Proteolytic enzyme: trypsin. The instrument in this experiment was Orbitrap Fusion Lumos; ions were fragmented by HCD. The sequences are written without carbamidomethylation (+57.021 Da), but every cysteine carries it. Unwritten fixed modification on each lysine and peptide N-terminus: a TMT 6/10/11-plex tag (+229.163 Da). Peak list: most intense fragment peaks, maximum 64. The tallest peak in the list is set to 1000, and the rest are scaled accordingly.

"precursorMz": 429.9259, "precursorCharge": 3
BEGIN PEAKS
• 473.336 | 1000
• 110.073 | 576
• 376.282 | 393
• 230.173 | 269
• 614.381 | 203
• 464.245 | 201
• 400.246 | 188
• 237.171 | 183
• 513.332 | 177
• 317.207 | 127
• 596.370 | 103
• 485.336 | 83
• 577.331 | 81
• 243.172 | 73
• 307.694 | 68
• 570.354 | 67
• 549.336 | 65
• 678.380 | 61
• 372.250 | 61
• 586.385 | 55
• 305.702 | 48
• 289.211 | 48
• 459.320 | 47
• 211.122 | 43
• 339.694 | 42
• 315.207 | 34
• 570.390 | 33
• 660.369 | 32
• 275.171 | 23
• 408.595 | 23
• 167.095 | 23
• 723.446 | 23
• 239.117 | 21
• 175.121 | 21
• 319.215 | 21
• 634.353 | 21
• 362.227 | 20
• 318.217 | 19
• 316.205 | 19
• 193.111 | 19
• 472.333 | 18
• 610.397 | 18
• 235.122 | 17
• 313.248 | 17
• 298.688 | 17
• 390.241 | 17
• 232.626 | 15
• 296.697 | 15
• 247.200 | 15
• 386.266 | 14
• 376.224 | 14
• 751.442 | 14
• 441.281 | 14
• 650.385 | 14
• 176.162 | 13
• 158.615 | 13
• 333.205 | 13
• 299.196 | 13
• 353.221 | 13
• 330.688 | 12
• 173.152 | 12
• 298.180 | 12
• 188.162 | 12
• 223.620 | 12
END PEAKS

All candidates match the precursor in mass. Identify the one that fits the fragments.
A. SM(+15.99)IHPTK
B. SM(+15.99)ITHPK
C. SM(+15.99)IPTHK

B.

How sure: firm
Peak annotations:
  376.282 y1
  473.336 y2
  237.171 y2++
  610.397 y3
  305.702 y3++
  317.207 b1
  464.245 b2
  577.331 b3
  678.380 b4
  400.246 b2-CH4SO
  513.332 b3-CH4SO
  614.381 b4-CH4SO
  660.369 b4-H2O
  751.442 b5-CH4SO
  289.211 a1
  549.336 a3
  650.385 a4
  408.595 parent-CH4SO+++
  211.122 int. TH-CO
  235.122 int. HP
  239.117 int. TH
  110.073 immonium H
  230.173 tag ion